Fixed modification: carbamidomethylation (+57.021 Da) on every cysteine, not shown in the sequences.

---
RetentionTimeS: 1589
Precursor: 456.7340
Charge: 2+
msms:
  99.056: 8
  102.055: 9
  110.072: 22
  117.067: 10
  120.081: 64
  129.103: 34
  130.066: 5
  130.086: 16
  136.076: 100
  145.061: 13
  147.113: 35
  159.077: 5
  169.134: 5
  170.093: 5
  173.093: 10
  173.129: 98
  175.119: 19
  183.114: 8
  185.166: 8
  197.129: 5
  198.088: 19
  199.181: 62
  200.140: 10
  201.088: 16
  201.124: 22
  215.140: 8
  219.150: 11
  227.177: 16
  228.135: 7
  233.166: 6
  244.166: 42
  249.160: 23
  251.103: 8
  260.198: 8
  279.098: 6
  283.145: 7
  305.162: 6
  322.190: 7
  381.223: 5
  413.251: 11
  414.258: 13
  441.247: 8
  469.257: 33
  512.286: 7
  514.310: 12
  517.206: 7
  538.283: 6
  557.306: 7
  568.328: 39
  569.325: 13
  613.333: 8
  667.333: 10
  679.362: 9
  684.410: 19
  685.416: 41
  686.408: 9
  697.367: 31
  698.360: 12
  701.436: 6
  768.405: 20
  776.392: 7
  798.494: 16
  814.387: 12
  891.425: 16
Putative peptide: GSAEVFFR (prob. 0.99)
Modified residues: none; Formula: C42H61N11O12; Mass error: +3.6 ppm; Intensity explained: 24%; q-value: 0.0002; Precursor neutral mass: 911.453 Da
Fragment ions:
102.055  immonium E
117.067  a2
120.081  immonium F
145.061  b2
175.119  y1
198.088  b3-H2O
305.162  y2-NH3
322.190  y2
469.257  y3
568.328  y4
679.362  y5-H2O
697.367  y5
768.405  y6

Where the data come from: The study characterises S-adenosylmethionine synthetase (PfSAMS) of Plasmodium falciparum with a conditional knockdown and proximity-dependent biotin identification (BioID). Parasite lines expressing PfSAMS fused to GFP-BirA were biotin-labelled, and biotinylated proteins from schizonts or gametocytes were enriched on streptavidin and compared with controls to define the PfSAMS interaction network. Recorded for this sample: organism: Plasmodium falciparum; strain: NF54; extract: streptavidin pull-down of biotinylated proteins; method: nanoLC-MS/MS Orbitrap Exploris 480 DDA positive mode. Proteolysis was carried out with trypsin. Fragmentation | HCD.